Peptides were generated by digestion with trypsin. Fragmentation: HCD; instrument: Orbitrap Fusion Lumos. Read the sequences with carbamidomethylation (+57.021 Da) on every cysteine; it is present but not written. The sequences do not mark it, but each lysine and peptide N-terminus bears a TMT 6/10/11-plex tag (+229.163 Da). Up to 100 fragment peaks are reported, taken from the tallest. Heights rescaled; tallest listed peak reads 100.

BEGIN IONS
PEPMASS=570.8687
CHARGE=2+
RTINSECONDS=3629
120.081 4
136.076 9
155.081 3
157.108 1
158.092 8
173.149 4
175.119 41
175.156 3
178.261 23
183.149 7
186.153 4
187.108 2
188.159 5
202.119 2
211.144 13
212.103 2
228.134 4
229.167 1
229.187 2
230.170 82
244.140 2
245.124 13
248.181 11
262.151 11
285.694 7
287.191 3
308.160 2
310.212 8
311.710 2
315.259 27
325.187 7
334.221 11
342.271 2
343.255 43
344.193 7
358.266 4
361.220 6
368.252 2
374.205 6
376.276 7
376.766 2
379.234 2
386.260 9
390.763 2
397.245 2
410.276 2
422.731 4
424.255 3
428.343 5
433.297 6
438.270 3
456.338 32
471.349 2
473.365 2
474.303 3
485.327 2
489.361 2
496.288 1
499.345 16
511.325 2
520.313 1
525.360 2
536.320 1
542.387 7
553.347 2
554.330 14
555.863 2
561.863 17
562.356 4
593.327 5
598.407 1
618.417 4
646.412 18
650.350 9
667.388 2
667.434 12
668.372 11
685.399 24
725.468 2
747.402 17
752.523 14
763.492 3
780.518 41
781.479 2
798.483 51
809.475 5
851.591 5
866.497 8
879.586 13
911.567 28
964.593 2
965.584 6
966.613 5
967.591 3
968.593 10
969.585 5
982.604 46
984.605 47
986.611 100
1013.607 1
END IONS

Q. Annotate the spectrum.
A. 157.108: y1-18; 158.092: y1-17; 175.119: y1; 230.170: whole tag; 244.140: y2-18; 245.124: y2-17; 262.151: y2; 310.212: internal PLV; 315.259: a1; 325.187: internal LNP; 343.255: b1; 344.193: y3-17; 361.220: y3; 397.245: internal PLVS; 424.255: internal NPLV; 428.343: a2; 438.270: internal LNPL; 456.338: b2; 474.303: y4; 542.387: a3; 554.330: y5-17; 561.863: precursor-18^2; 562.356: precursor-17^2; 667.388: y6-18; 667.434: b4; 668.372: y6-17; 685.399: y6; 752.523: a5; 763.492: b5-17; 780.518: b5; 798.483: y7; 851.591: a6; 879.586: b6; 966.613: b7

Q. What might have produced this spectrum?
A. LLNPLVSR
Certainty: near certain
Probable co-eluting peptide: GVLFYGPPGCGK [z=3] - 376.276: y1; 386.260: b2; 433.297: y2; 499.345: b3; 593.327: y3; 646.412: b4; 650.350: y4; 747.402: y5; 809.475: b5; 866.497: b6